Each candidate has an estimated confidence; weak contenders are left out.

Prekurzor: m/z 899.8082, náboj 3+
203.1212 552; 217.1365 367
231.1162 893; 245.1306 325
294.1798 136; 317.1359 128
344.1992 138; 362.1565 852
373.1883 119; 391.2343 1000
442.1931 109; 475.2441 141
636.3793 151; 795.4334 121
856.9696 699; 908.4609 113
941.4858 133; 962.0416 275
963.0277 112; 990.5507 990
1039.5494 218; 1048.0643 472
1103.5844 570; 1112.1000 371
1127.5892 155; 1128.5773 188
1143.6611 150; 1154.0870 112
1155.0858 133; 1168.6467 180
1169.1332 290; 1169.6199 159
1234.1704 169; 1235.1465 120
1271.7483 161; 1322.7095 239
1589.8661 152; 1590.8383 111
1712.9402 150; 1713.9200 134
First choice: MVMIQDGPLPTGADKPLRITGDPFK (confidence 90%)
PTMs: none | Chemical formula: C120H197N31O35S2 | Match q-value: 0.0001 | Precursor neutral mass: 2696.403 Da
Peak identities:
203.1212 552 "a2"; 217.1365 367 "MI-CO internal"
231.1162 893 "b2"; 245.1306 325 "MI internal"
294.1798 136 "y2"; 317.1359 128 "n/a"
344.1992 138 "VMI internal"; 362.1565 852 "b3"
373.1883 119 "MIQ internal"; 391.2343 1000 "y3"
442.1931 109 "PTGAD internal"; 475.2441 141 "b4"
636.3793 151 "y11(2+)"; 795.4334 121 "n/a"
856.9696 699 "y16(2+)"; 908.4609 113 "n/a"
941.4858 133 "n/a"; 962.0416 275 "y18(2+)"
963.0277 112 "n/a"; 990.5507 990 "y19(2+)"
1039.5494 218 "y20-NH3(2+)"; 1048.0643 472 "y20(2+)"
1103.5844 570 "y21-NH3(2+)"; 1112.1000 371 "y21(2+)"
1127.5892 155 "n/a"; 1128.5773 188 "n/a"
1143.6611 150 "y10"; 1154.0870 112 "b22(2+)"
1155.0858 133 "n/a"; 1168.6467 180 "y22(2+)"
1169.1332 290 "n/a"; 1169.6199 159 "n/a"
1234.1704 169 "y23(2+)"; 1235.1465 120 "n/a"
1271.7483 161 "y11"; 1322.7095 239 "n/a"
1589.8661 152 "n/a"; 1590.8383 111 "n/a"
1712.9402 150 "y16"; 1713.9200 134 "n/a"

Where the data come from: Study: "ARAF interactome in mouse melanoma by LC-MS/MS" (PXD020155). In terms of species, the sample is from Mus musculus. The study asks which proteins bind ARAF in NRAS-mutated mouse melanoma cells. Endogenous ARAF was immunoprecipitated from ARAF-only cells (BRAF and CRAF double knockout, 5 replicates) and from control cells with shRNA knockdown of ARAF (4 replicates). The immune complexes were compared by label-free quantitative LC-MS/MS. Experimental condition: strain: NRAS-mutated mouse melanoma cells; material: cultured melanoma cells; medium: HAM F-12 with 10% fetal bovine serum; extract: anti-ARAF immunoprecipitation, on-bead tryptic digest. Protein digestion was performed with trypsin. Fragmentation by HCD; spectra measured on Q Exactive HF-X.